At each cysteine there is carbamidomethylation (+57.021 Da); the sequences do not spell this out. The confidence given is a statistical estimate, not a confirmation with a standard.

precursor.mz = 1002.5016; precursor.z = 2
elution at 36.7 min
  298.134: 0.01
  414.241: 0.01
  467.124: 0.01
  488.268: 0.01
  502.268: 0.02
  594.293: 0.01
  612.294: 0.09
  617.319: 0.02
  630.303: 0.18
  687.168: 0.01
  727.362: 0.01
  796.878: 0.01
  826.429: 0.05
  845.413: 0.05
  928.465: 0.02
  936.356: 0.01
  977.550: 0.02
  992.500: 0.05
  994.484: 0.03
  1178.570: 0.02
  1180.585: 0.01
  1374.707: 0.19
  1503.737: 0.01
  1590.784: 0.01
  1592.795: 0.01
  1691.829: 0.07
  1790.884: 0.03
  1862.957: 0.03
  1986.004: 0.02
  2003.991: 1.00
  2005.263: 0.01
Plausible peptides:
#1 AAAVTSEPVWFDLEGGVQK | 99%
Modified residues: none
Chemical formula: C91H138N22O29
Monoisotopic mass: 2003.0000 Da
Precursor error: -5.7 ppm
Matched intensity: 87%
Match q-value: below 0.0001
Protein: Cyanide hydratase (PDIGIT_LOCUS6106, A0A9W4UBP4)
Location: 8-26
Stretches of unproven order: F11-L13, E14-K19
Peak labels: 2003.991: precursor; 1374.707: y12; 630.303: b7; 612.294: b7-H2O; 1691.829: y15; 826.429: b9; 992.500: y9; 1790.884: y16; 994.484: b10-H2O; 1178.570: y10; 617.319: y6; 414.241: b5; 1503.737: y13; 727.362: b8; 1590.784: y14

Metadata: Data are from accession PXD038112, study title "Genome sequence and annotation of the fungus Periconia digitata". This sample is of Periconia digitata origin. Conditions of this sample: strain: Y3 (CNCM I-4278); material: mycelium. Protease used: trypsin. Acquired on timsTOF Pro.